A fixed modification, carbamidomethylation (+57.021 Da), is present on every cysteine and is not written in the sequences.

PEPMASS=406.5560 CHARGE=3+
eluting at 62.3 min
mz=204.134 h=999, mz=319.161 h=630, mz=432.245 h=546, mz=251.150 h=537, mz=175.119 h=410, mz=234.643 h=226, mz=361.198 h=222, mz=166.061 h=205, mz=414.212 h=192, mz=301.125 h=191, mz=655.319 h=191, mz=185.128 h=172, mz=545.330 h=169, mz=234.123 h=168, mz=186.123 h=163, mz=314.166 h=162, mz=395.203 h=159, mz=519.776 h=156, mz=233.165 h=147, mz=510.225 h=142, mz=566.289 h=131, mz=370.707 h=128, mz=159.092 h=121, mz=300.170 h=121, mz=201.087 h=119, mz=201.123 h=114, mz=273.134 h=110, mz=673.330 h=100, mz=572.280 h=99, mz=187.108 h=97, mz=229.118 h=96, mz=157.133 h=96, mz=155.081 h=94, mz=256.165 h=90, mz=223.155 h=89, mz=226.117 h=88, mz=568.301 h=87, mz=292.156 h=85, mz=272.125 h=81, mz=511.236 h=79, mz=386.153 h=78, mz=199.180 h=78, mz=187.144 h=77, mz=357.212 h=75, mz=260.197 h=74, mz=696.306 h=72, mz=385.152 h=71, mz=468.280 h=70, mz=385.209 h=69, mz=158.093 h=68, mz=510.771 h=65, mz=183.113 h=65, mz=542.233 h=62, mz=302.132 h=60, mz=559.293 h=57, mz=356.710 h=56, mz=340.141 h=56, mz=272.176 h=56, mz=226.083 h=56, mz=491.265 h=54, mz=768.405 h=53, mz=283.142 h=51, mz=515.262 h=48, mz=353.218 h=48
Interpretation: IHYTGTLLDGK, almost certain
Mods: none | Calculated monoisotopic mass: 1216.6452 Da | Mass error: +0.8 ppm | Cleavages seen: 8 of 10 | Organism: Ruegeria pomeroyi | Neutral mass: 1216.646 Da
Assigned peaks:
- y2-H2O, 186.123
- y2-NH3, 187.108
- internal LD-CO, 201.123
- y2, 204.134
- a2, 223.155
- internal LD, 229.118
- b2, 251.150
- y3-NH3, 302.132
- y3, 319.161
- b3, 414.212
- y4, 432.245
- b4, 515.262
- y5, 545.330
- b5, 572.280
- b6-H2O, 655.319
- b6, 673.330
- b7-H2O, 768.405

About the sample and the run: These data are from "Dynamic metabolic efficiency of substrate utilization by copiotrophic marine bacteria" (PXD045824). Species in the dataset: Alteromonas macleodii and Ruegeria pomeroyi DSS-3. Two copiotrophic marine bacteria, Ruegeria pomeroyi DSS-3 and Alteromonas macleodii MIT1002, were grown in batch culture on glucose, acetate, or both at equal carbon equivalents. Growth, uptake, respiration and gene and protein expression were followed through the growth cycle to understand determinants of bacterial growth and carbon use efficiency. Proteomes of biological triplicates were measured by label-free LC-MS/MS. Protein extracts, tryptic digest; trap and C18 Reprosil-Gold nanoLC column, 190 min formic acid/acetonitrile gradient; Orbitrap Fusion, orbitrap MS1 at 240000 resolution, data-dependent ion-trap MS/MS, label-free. Recorded for this sample: strain: DSS-3; material: cells; medium: glucose + acetate. Digestion enzyme: trypsin. These spectra were measured on Orbitrap Fusion.